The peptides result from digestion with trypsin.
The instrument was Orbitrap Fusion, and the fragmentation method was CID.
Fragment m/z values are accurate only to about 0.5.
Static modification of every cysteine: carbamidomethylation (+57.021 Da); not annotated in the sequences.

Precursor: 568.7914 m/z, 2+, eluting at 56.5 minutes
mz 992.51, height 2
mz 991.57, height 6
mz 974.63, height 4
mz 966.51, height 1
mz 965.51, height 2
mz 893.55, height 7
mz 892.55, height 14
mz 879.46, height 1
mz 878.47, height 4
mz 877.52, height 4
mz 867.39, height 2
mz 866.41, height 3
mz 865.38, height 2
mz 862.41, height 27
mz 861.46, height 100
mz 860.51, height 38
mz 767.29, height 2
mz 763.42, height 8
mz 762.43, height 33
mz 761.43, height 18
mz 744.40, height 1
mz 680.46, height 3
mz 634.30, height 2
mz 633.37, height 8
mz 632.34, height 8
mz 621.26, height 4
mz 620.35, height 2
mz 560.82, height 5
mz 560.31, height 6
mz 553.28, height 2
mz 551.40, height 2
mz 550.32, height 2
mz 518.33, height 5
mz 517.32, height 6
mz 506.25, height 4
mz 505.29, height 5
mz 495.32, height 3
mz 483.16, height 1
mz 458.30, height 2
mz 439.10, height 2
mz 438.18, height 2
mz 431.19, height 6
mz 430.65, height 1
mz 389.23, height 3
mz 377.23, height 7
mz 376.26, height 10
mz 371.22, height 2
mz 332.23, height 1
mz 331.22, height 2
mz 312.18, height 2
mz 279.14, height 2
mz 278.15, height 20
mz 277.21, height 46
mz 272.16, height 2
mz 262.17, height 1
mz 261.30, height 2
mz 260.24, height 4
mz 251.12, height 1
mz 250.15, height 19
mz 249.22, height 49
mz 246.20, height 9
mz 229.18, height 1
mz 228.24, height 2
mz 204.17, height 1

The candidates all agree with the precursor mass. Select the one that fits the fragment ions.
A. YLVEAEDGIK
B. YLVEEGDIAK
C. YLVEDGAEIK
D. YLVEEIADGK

Answer: C
Ion matches (b and y): 10 for A, 9 for B, 12 for C and 9 for D.

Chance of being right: 0.99
Identified fragments: y2 260.24 | y3 389.23 | y5 517.32 | y6 632.34 | y7 761.43 | y8 860.51 | b2 277.21 | b3 376.26 | b4 505.29 | b5 620.35 | b8 877.52 | a2 249.22